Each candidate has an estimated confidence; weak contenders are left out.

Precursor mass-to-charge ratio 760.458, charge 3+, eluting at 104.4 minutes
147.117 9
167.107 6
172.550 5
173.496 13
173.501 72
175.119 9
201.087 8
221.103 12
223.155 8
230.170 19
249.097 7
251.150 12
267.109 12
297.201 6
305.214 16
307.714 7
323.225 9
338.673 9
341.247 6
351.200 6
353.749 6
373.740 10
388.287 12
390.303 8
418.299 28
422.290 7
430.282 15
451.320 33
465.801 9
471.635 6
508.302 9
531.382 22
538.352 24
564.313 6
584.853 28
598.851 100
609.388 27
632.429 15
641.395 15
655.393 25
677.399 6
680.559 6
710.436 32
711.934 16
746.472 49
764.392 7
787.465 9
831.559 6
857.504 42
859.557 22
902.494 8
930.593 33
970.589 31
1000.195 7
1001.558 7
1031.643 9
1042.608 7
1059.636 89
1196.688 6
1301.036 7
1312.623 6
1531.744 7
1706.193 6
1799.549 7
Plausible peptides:
1) (tmtpro)-LITNLAEHILFTASK(tmtpro)	secure, 99%
Modifications: a TMTpro tag on the N-terminus and a TMTpro tag on K15
Calculated mass: 2278.3546 Da
Cleavages seen: 14 of 14
Species: Rattus norvegicus
Precursor neutral mass: 2278.352 Da
Residues whose order the peaks leave open: none
Fragment matches: 201.09 -> AE internal; 223.16 -> HI-CO internal; 249.10 -> EH-H2O internal; 251.15 -> HI internal; 267.11 -> EH internal; 305.21 -> tag ion; 390.30 -> a1; 418.30 -> b1; 451.32 -> y1; 531.38 -> b2; 538.35 -> y2; 598.85 -> b8++; 609.39 -> y3; 632.43 -> b3; 655.39 -> b9++; 710.44 -> y4; 711.93 -> b10++; 746.47 -> b4; 831.56 -> a5; 857.50 -> y5; 859.56 -> b5; 930.59 -> b6; 970.59 -> y6; 1031.64 -> a7; 1042.61 -> b7-NH3; 1059.64 -> b7; 1196.69 -> b8

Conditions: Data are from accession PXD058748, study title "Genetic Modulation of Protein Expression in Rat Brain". The biological material was derived from Rattus norvegicus. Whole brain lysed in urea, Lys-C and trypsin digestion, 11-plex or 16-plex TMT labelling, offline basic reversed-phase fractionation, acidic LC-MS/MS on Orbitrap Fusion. Recorded for this sample: material: whole brain. Enzymatic digestion was performed using trypsin. Data were collected with HCD fragmentation on Orbitrap Fusion.